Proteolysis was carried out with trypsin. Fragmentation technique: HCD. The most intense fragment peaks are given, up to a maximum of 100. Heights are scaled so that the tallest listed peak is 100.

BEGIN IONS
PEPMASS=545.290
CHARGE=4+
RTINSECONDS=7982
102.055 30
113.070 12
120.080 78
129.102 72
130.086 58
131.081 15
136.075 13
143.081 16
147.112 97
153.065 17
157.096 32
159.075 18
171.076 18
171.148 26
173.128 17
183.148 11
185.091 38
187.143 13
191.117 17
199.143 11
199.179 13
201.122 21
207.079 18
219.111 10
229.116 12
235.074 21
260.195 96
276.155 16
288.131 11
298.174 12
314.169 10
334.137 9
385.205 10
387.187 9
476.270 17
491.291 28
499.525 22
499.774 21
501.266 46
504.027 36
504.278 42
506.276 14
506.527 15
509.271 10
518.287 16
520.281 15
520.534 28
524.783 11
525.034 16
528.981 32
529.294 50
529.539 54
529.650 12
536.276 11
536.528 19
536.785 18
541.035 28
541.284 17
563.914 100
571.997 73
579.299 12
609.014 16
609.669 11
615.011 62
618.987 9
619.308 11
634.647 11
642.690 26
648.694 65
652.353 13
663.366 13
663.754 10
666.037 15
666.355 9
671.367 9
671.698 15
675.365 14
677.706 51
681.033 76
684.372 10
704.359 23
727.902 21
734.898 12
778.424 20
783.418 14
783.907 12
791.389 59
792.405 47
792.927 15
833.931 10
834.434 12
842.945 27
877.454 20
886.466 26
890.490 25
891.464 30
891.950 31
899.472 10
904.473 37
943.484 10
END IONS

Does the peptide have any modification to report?
Yes, as follows: oxidation on M1.

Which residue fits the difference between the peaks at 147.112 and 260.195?
A residue mass of 113.084, that of leucine or isoleucine (L/I), matches the observed gap of 113.083.

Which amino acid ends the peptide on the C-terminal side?
It is lysine (K).

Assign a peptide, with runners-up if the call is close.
{"M(+15.99)STEEIIQRTRLLDSEIK": "confident"}

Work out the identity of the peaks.
147.112 y1+, 260.195 y2+, 476.270 y4+, 491.291 y12+++, 528.981 y13+++, 571.997 y14+++, 615.011 y15+++, 648.694 y16+++, 677.706 y17+++, 235.074 b2+, 129.102 y1-H2O+, 130.086 y1-NH3+, 529.294 y9-NH3++, 171.076 b2-CH4SO+, 207.079 a2+, 541.035 precursor-NH3++++, 102.055 immonium E, 541.284 precursor-NH3++++ isotope